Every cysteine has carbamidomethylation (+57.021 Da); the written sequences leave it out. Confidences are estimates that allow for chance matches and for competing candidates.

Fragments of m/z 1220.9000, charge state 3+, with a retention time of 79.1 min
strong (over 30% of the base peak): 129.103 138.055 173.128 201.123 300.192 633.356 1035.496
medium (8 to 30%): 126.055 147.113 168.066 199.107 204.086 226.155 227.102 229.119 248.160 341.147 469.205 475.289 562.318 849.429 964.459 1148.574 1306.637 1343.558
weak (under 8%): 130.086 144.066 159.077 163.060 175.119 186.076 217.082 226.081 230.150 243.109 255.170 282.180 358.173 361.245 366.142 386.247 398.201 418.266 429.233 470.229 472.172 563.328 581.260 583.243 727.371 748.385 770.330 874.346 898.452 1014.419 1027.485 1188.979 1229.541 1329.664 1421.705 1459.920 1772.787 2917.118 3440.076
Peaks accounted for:
| m/z | ion |
|---|---|
| 201.123 | b2 |
| 173.128 | a2 |
| 1035.496 | y11 |
| 129.103 | y1-H2O |
| 300.192 | b3 |
| 633.356 | y7 |
| 964.459 | y10 |
| 849.429 | y9 |
| 226.155 | int PK |
| 248.160 | y2 |
| 227.102 | int EP |
| 1148.574 | y12 |
| 562.318 | y6 |
| 341.147 | int PEN |
| 475.289 | y5 |
| 229.119 | int VE |
| 1306.637 | y14 |
| 147.113 | y1 |
| 469.205 | int PENQ |
| 199.107 | int EP-CO |
| 418.266 | y4 |
| 583.243 | int PENQN |
| 130.086 | y1-NH3 |
| 243.109 | int NQ |
| 748.385 | y8 |
| 429.233 | b4 |
| 898.452 | b8 |
| 217.082 | int DT |
| 230.150 | y2-H2O |
| 282.180 | b3-H2O |
| 361.245 | y3 |
| 159.077 | int SA |
| 1027.485 | b9 |
Call: SLVEPKEDEKGDDVDDPENQNSALADTDASGGLTK picked at isotope +1
Reliability: 85%
Runners-up: something unlisted (confidence 15%)
Modified residues: none | Monoisotopic mass: 3658.6606 Da | Cleavages seen: 18 of 34 | Precursor neutral mass: 3659.678 Da (M+1 peak) | Stretches of unproven order: S1-L2, P5-D8, K10-N21, S22-A23

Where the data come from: Sample source (organism): Homo sapiens. Proteins were proteolysed with trypsin. Fragmentation was carried out by HCD.